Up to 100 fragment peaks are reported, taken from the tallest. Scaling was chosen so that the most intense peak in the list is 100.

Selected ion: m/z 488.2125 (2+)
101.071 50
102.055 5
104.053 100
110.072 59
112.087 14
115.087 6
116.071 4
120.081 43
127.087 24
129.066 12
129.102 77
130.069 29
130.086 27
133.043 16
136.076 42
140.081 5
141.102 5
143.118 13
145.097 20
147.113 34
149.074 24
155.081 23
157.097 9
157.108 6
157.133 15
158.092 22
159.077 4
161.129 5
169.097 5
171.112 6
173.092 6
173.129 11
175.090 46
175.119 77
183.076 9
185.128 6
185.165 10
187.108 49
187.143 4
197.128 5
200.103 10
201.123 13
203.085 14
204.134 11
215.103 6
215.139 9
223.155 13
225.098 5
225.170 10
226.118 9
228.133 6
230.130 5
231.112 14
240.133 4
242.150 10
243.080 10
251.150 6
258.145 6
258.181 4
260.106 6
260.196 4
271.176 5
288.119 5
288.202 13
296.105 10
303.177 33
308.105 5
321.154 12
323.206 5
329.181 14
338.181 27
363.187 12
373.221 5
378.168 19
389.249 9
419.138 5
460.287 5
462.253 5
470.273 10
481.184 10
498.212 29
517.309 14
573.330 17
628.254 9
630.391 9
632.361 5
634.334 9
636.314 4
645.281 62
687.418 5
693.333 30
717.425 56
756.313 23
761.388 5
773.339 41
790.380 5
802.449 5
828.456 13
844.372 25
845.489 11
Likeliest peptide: MAQFC[Carbamidomethyl]YR (0.99)
PTMs: carbamidomethylation on C5; Elemental formula: C42H62N12O11S2; Monoisotopic mass: 974.4102 Da; Precursor error: +0.2 ppm; Intensity explained: 40%; Source protein: Endoplasmic reticulum protein (NCU06968, Q7SAI1); Protein's organism: Neurospora crassa; Residues the ladder does not order: none
Fragment annotation:
101.07 → imm Q
104.05 → imm M
112.09 → imm R-NH3
120.08 → imm F
133.04 → imm C(cam)
136.08 → imm Y
157.11 → y1-H2O
158.09 → y1-NH3
175.09 → a2
175.12 → y1
203.09 → b2
321.15 → y2-NH3
338.18 → y2
481.18 → y3-NH3
498.21 → y3
628.25 → y4-NH3
645.28 → y4
756.31 → y5-NH3
773.34 → y5
844.37 → y6

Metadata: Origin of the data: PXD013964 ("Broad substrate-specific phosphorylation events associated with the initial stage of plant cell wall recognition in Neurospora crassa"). The sample analysed here came from Neurospora crassa. The sample: strain: FGSC 2489; genotype: wild type; medium: Vogel's salts, pre-grown on 2% sucrose; treatment: glucomannodextrins; dose: 2 mM; time: 2 minute. The sample was digested using trypsin. Instrument used: Q Exactive.